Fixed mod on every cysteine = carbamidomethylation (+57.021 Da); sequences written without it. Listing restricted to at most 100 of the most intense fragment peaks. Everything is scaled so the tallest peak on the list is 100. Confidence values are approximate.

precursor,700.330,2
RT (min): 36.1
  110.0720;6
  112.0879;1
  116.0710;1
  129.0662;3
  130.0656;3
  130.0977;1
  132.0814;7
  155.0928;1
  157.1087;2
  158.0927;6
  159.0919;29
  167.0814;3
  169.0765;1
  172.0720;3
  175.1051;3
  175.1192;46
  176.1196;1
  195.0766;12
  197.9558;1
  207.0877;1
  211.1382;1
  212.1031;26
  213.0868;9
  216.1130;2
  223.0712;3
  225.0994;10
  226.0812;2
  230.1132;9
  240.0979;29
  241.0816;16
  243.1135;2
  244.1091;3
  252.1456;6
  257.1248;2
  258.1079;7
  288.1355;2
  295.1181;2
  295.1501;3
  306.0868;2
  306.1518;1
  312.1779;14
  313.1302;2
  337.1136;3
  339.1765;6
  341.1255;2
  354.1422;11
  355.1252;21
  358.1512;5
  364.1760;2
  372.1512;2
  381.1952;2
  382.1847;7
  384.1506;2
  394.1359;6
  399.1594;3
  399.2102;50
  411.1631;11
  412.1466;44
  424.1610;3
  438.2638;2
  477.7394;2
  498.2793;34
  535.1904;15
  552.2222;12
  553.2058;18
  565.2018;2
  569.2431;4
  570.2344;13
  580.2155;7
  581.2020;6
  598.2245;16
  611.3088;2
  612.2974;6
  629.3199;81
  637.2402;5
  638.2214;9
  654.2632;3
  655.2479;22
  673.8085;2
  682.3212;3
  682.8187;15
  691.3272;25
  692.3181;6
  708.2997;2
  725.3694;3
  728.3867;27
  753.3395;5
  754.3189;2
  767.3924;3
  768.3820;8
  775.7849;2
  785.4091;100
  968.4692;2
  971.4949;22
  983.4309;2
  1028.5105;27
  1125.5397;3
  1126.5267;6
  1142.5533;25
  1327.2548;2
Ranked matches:
* QENGWGVMVSHR | 0.99
Modifications: none
Chemical formula: C59H90N20O18S
Calculated mass: 1398.6463 Da
Intensity explained: 74%
Bonds covered: 10 of 11
Protein match: Gamma-enolase (ENO2, P09104)
Protein positions: 361-372
Marked peaks: 785.4091 = y7, 629.3199 = y5, 399.2102 = y3, 175.1192 = y1, 412.1466 = b4-NH3, 498.2793 = y4, 159.0919 = immonium W, 240.0979 = b2-H2O, 1028.5105 = y9, 728.3867 = y6, 691.3272 = parent-H2O²⁺, 1142.5533 = y10, 655.2479 = b6-NH3, 971.4949 = y8, 355.1252 = b3-NH3, 241.0816 = b2-NH3, 598.2245 = b5-NH3, 312.1779 = y2, 411.1631 = b4-H2O, 354.1422 = b3-H2O, 225.0994 = SH internal, 230.1132 = a2, 768.3820 = y7-NH3, 258.1079 = b2, 382.1847 = y3-NH3, 110.0720 = immonium H, 612.2974 = y5-NH3, 158.0927 = y1-NH3, 753.3395 = b7-H2O, 358.1512 = NGW internal, 244.1091 = GW internal, 654.2632 = b6-H2O, 172.0720 = NG internal, 295.1501 = y2-NH3, 767.3924 = y7-H2O, 611.3088 = y5-H2O, 754.3189 = b7-NH3, 381.1952 = y3-H2O, 477.7394 = y8-NH3²⁺, 372.1512 = b3, 157.1087 = y1-H2O, 216.1130 = GW-CO internal, 288.1355 = GVM internal, 112.0879 = immonium R-NH3, 207.0877 = SH-H2O internal

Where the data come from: Organism(s): Homo sapiens. Method used for fragmentation: HCD.